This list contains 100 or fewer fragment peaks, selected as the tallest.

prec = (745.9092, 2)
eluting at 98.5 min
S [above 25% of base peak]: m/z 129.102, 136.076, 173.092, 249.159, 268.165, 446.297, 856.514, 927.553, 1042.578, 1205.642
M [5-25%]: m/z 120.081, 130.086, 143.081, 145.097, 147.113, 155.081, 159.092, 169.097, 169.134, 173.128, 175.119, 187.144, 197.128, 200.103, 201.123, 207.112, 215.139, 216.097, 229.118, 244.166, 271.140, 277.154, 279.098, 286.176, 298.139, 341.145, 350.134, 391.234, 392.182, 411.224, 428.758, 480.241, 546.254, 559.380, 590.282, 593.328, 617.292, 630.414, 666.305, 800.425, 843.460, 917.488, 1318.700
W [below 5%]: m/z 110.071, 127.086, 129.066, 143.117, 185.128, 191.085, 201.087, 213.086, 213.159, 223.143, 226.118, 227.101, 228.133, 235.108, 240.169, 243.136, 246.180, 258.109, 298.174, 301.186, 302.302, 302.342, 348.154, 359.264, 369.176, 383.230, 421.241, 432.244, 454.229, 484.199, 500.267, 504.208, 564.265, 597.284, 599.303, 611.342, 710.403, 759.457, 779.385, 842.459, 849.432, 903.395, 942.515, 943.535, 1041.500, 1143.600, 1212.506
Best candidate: ATLYDAPEAISLVK (prob. 0.99)
Formula: C68H111N15O22
Calculated mass: 1489.8028 Da
Share of listed intensity explained: 72%
Cleavages seen: 12 of 13
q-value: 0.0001
Residues whose order the peaks leave open: A1-T2
Fragment matches:
y1	147.113
y2	246.180
y3	359.264
y4	446.297
y5	559.380
y6	630.414
y7	759.457
y8	856.514
y8²⁺	428.758
y9	927.553
y10	1042.578
y11	1205.642
b2	173.092
b3	286.176
b5	564.265
y1-H2O	129.102
y1-NH3	130.086
b2-H2O	155.081
b3-H2O	268.165
b5-H2O	546.254
b6-H2O	617.292
a2	145.097
internal-AP	169.097
internal-IS-CO	173.128
internal-AI	185.128
internal-TL-CO	187.144
internal-TL-H2O	197.128
internal-EA	201.087
internal-IS	201.123
internal-LV	213.159
internal-TL	215.139
internal-PE	227.101
internal-LY-CO	249.159
internal-LY	277.154
internal-YD	279.098
internal-APE	298.139
internal-YDA	350.134
internal-APEA	369.176
internal-LYD	392.182
internal-PEAI	411.224
internal-PEAISL	611.342
imm. Y	136.076

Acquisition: Protease for the digest: trypsin.